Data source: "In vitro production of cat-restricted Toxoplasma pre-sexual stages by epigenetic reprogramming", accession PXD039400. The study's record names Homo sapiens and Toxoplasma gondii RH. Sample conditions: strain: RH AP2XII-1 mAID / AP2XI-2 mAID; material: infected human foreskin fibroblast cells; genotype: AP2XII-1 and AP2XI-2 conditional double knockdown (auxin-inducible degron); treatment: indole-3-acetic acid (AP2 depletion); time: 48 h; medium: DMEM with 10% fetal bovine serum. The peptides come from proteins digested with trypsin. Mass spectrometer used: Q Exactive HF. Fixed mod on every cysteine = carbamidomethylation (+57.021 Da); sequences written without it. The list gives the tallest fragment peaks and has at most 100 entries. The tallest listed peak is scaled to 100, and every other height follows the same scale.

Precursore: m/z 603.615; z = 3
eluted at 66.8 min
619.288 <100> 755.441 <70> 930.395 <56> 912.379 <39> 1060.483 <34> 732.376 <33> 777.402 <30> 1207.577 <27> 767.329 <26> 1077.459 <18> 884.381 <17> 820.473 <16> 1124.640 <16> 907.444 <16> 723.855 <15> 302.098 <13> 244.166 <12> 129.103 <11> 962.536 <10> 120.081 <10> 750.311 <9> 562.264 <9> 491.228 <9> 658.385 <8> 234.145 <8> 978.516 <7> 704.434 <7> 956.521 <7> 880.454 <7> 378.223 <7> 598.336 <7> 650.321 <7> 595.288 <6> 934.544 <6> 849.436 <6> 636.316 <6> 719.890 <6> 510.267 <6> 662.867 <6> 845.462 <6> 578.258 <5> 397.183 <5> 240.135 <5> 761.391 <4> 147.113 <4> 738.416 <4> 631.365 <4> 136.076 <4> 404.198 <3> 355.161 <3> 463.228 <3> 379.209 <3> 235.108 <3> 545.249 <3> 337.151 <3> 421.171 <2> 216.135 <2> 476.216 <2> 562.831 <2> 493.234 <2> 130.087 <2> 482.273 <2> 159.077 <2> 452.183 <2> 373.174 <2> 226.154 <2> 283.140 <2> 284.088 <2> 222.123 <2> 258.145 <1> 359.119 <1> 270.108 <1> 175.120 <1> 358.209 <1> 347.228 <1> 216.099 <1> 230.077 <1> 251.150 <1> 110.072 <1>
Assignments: 147.113 y(1), 244.166 y(2), 404.198 y(3), 491.228 y(4), 562.264 y(5), 619.288 y(6), 732.376 y(7), 379.209 b(3), 595.288 b(5), 767.329 b(7), 930.395 b(8), 1077.459 b(9), 129.103 y(1)-H2O, 130.087 y(1)-NH3, 226.154 y(2)-H2O, 545.249 y(5)-NH3, 463.228 b(4)-NH3, 578.258 b(5)-NH3, 750.311 b(7)-NH3, 912.379 b(8)-H2O, 159.077 int(AS), 216.099 int(GAS), 251.150 int(LH), 110.072 imm(H), 120.081 imm(F), 136.076 imm(Y)
Peptide call: QLHTDN(deam)GYFIGASCPK
Certainty: 95%
Chemical formula: C79H117N21O26S
Backbone bonds with an ion: 11 of 15
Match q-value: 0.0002
Observed mass: 1807.823 Da